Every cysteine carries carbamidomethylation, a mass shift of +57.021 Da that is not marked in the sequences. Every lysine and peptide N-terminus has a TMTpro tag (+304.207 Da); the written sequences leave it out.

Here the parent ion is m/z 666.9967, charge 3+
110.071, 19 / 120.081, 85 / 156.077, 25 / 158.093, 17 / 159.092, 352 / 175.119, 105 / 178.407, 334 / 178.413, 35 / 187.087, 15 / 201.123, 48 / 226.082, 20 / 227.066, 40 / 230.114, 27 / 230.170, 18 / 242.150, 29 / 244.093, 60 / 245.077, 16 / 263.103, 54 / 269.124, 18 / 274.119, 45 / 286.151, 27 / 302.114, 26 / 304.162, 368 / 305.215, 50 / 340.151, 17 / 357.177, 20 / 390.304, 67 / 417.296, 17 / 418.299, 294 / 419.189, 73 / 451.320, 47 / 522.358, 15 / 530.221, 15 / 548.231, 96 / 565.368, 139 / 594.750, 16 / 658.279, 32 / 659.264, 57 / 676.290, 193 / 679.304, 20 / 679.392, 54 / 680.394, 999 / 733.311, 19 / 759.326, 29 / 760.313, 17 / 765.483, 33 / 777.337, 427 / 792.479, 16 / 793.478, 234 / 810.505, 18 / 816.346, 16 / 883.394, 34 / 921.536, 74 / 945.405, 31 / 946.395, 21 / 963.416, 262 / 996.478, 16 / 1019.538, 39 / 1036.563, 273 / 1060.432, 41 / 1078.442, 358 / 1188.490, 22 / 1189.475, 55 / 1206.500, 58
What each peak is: 680.394: b3 | 777.337: y6 | 304.162: y2 | 1078.442: y8 | 159.092: Imm-W | 418.299: b1 | 1036.563: b6 | 963.416: y7 | 793.478: b4 | 676.290: y5 | 565.368: b2 | 175.119: y1 | 548.231: y4 | 120.081: Imm-F | 921.536: b5 | 419.189: y3 | 390.304: a1 | 244.093: internal-QD | 1206.500: y9 | 659.264: y5-17 | 1189.475: y9-17 | 263.103: internal-FD | 305.215: cleaved tag | 274.119: internal-DW-28 | 1060.432: y8-18 | 227.066: internal-ED-18 | 1019.538: b6-17 | 765.483: a4 | 658.279: y5-18 | 945.405: y7-18 | 759.326: y6-18 | 242.150: internal-LQ | 230.114: internal-TQ | 286.151: y2-18 | 302.114: internal-DW | 1188.490: y9-18 | 946.395: y7-17 | 357.177: internal-DLQ | 158.093: y1-17 | 760.313: y6-17 | 245.077: internal-ED | 594.750: y9-18^2+ | 530.221: y4-18
Candidates:
  IFDLQDWTQEDER (0.99)
PTMs: only the fixed ones
Molecular formula: C82[13C]7H132N20[15N]2O30
Calculated monoisotopic mass: 1997.9655 Da
Mass error: +1.4 ppm
Matched intensity: 87%
Backbone bonds with an ion: 12 of 12
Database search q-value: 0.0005
From protein: Succinate--CoA ligase [ADP-forming] subunit beta, mitochondrial (SUCLA2, Q9P2R7)
Protein's organism: Homo sapiens
Neutral mass: 1997.968 Da
Stretches of unproven order: none

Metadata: Sample organism: Homo sapiens. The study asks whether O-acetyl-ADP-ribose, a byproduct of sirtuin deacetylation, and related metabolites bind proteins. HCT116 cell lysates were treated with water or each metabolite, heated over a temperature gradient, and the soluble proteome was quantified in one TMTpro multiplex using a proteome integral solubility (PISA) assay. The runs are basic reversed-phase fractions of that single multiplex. Sample details: strain: HCT116; material: cell lysate; extract: soluble fraction after 48-58 °C heat gradient; multiplexed treatments: water control, O-acetyl-ADP-ribose, ADP-ribose, nicotinamide, NAD, AMP (1 mM each). Cleaved with trypsin. Fragmentation was carried out by HCD, with Orbitrap Fusion Lumos as the instrument.